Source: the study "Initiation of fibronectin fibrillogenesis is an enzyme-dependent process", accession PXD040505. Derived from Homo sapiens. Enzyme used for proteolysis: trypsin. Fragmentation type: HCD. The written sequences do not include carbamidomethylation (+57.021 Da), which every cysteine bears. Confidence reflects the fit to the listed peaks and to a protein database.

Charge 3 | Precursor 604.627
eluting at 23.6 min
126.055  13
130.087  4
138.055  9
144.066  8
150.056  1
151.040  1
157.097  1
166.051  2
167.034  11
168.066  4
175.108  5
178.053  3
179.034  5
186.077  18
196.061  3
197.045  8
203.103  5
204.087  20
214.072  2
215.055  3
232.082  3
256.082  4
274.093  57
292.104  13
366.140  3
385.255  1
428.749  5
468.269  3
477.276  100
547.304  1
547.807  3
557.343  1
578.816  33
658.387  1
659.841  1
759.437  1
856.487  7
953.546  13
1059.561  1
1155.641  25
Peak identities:
ox HexNAc fragment: 138.06
ox HexNAc fragment: 144.07
ox HexNAc-2H2O: 168.07
a2: 175.11
ox HexNAc-H2O: 186.08
b2: 203.10
ox HexNAc: 204.09
ox NeuAc-H2O: 274.09
ox NeuAc: 292.10
ox HexHexNAc: 366.14
y3: 385.26
y8++: 428.75
y9-H2O++: 468.27
y9++: 477.28
y5: 557.34
y6: 658.39
y7: 759.44
y8: 856.49
y9: 953.55
Y0: 1155.64
Match: TTPPTTATPIR plus O-linked sugar of composition HexNAc1Hex1NeuAc1 (+656.228 Da), site not determined - very likely, 90%